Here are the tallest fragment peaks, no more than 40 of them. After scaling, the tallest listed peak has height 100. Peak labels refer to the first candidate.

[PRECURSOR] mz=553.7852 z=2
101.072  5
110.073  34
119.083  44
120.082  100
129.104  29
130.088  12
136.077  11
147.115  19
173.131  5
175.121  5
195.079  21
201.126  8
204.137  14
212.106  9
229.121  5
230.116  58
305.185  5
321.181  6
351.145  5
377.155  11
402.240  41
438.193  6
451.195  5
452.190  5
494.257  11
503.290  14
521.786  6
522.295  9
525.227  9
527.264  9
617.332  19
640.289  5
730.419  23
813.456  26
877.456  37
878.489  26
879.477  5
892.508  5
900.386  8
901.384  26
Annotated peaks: 147.115 is y1, 204.137 is y2, 305.185 is y3, 402.240 is y4, 503.290 is y5, 617.332 is y6, 730.419 is y7, 877.456 is y8, 230.116 is b2, 377.155 is b3, 129.104 is y1-H2O, 130.088 is y1-NH3, 813.456 is y8-CH4SO, 494.257 is y9-H2O(2+), 212.106 is b2-H2O, 521.786 is precursor-CH4SO(2+), 101.072 is imm. Q
Ranking:
* TQM(ox)LNTPTGK, 0.99
PTMs: oxidation on M3
Chemical formula: C45H79N13O17S
Calculated monoisotopic mass: 1105.5438 Da
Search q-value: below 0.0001
Order not fixed by the main ion series: T1-Q2

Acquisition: The sample: material: bacterial cells; medium: meat simulation medium; time: exponential growth phase. Proteins were digested with trypsin. Instrument used: Q Exactive HF-X. Fragmentation used: HCD.